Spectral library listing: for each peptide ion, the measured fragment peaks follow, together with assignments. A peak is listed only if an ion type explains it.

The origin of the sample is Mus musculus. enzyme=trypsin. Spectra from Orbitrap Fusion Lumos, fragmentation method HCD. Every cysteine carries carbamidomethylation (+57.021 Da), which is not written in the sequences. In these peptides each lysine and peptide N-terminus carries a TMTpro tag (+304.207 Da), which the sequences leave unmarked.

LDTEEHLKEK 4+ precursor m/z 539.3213
102.05(14%) imm E
110.07(73%) imm H
251.15(6%) int. HL
267.11(10%) int. EH
305.21(25%) intact tag
418.30(15%) b1
421.61(23%) y5 3+
451.32(38%) y1
464.62(6%) y6 3+
506.26(8%) b6-H2O 2+
506.84(100%) y3 2+
515.26(45%) b6 2+
525.64(11%) b8 3+
533.33(46%) b2
534.82(6%) p-H2O 4+
535.07(8%) p-H2O 4+ isotope
535.32(6%) p-H2O 4+ 2nd isotope
541.32(7%) y8 3+
541.66(9%) y8 3+ isotope
562.35(9%) y2-H2O
563.38(81%) y4 2+
568.65(8%) b9 3+
571.81(7%) b7 2+
580.36(36%) y2
616.36(9%) b3-H2O
631.91(31%) y5 2+
634.37(22%) b3
696.43(11%) y6 2+
735.42(7%) a4
763.42(51%) b4
864.46(10%) a5
868.99(8%) y9 2+
892.46(90%) b5
Conf.: 99%

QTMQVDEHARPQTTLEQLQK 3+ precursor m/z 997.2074
226.12(10%) int. PQ
305.21(44%) intact tag
405.28(27%) a1
433.27(81%) b1
451.32(100%) y1
534.32(44%) b2
562.36(11%) y2-NH3
579.38(42%) y2
665.36(20%) b3
692.47(23%) y3
742.37(15%) b10-NH3 2+
750.88(14%) b10 2+
765.42(11%) a4
793.42(48%) b4
803.49(13%) y4-NH3
820.52(23%) y4
892.49(24%) b5
927.53(30%) y13 2+
949.56(11%) y5
964.48(12%) b14 2+
991.54(35%) p-NH3 3+
1007.52(74%) b6
1085.54(18%) b16 2+
1099.09(9%) y16 2+
1136.56(39%) b7
1149.58(20%) b17 2+
1150.09(36%) b17 2+ isotope
1206.12(16%) b18 2+
1228.65(11%) y18 2+
1270.15(21%) b19 2+
1273.62(9%) b8
1279.17(20%) y19 2+
1489.85(17%) y10
Conf.: 99%